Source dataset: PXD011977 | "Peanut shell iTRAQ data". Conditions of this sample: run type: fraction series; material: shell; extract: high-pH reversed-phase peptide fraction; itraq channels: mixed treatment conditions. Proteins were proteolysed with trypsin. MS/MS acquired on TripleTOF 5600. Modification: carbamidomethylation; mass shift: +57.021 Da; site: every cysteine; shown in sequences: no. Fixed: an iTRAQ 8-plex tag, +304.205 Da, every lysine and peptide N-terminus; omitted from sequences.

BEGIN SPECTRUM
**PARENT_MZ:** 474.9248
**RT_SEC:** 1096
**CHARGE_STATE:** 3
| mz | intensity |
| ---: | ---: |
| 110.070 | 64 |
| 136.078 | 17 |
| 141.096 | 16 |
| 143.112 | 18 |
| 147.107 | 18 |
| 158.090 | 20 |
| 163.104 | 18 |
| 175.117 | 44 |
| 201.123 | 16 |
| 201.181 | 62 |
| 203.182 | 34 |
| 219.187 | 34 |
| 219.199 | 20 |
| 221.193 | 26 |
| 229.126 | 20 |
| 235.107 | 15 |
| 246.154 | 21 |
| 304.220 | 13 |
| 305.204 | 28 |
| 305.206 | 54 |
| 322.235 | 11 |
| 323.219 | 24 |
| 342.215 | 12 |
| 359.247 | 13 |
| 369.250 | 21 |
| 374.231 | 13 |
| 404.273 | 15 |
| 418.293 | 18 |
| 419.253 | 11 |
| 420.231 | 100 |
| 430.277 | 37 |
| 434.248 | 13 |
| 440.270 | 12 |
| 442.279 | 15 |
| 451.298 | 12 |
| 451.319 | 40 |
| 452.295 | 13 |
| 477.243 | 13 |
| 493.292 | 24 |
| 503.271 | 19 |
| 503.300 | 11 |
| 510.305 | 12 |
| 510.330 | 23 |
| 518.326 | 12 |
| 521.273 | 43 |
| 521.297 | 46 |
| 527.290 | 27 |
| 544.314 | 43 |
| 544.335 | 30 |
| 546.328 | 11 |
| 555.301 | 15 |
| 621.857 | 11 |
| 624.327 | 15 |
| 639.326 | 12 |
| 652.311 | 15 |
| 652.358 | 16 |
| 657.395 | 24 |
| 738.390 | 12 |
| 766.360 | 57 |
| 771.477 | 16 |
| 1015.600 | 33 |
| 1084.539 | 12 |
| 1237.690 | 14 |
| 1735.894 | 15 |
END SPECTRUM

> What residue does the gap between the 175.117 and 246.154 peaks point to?
Delta = 71.037; match: alanine (A) (residue mass 71.037).

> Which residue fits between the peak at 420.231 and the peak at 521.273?
gap=101.042; residue=threonine (T); residue mass=101.048

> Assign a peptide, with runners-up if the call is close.
DTMNINALAR (very high)

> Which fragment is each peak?
158.090  y1-NH3
175.117  y1
229.126  y2-NH3
246.154  y2
342.215  y3-NH3
420.231  b1
430.277  y4
493.292  a2
503.271  b2-H2O
521.273  b2
527.290  y5-NH3
544.314  y5
624.327  a3
652.311  b3
657.395  y6
766.360  b4

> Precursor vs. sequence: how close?
The error is -5.5 ppm relative to the theoretical m/z of 474.9274.